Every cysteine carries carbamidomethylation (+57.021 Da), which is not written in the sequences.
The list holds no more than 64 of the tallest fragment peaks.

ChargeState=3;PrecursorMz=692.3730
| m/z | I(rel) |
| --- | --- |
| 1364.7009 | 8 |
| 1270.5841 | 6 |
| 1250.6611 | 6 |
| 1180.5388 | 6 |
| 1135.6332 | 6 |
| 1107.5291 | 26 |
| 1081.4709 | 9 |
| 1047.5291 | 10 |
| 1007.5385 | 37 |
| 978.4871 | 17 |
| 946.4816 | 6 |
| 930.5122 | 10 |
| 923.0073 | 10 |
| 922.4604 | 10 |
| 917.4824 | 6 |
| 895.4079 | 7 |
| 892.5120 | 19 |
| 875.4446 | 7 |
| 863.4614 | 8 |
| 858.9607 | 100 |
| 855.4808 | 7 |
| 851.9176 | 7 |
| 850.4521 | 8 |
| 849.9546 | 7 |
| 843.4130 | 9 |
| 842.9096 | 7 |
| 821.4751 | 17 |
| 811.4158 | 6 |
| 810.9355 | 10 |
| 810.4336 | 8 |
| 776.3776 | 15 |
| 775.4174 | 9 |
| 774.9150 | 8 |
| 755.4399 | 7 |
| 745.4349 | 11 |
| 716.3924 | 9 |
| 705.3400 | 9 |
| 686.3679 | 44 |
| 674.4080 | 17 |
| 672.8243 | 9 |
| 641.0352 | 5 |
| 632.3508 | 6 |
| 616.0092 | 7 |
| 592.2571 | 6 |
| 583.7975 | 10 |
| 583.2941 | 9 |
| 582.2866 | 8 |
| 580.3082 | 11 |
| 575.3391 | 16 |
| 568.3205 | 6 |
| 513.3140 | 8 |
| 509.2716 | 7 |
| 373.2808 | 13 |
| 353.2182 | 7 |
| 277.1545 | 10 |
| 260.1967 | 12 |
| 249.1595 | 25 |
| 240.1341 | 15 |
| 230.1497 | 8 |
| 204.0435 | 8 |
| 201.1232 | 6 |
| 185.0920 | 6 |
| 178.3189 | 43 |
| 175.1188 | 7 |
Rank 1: ETKPAALNDKDAFVSDLLK
Certainty: near certain
Molecular formula: C92H151N23O31
Monoisotopic mass: 2074.0946 Da
Precursor mass error: +1.2 ppm
Intensity explained: 59%
Ion assignments:
ion	m/z
internal-TK	230.1497
internal-PAA	240.1341
y2	260.1967
internal-PAAL	353.2182
y3	373.2808
b5-18	509.2716
y10^2+	568.3205
y5	575.3391
b6-18	580.3082
internal-PAALND	582.2866
b11-18^2+	583.2941
b11-18^2+ isotope	583.7975
y6	674.4080
precursor-18^3+	686.3679
y14^2+	774.9150
y14^2+ isotope	775.4174
y15^2+	810.4336
y15^2+ isotope	810.9355
y7	821.4751
b16-18^2+	842.9096
b16-18^2+ isotope	843.4130
y16-18^2+	849.9546
y16-17^2+	850.4521
b16^2+	851.9176
y16^2+	858.9607
y8	892.5120
b9-18	922.4604
y17^2+	923.0073
y9	1007.5385
y10	1135.6332
y11	1250.6611
y12	1364.7009

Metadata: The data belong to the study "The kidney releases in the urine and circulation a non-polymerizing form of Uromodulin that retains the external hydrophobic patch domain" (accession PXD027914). Recorded for this sample: organism: Homo sapiens; method: Orbitrap Fusion Lumos, trypsin digest, EThcD. Protein digestion was performed with trypsin. Spectra were acquired by HCD fragmentation.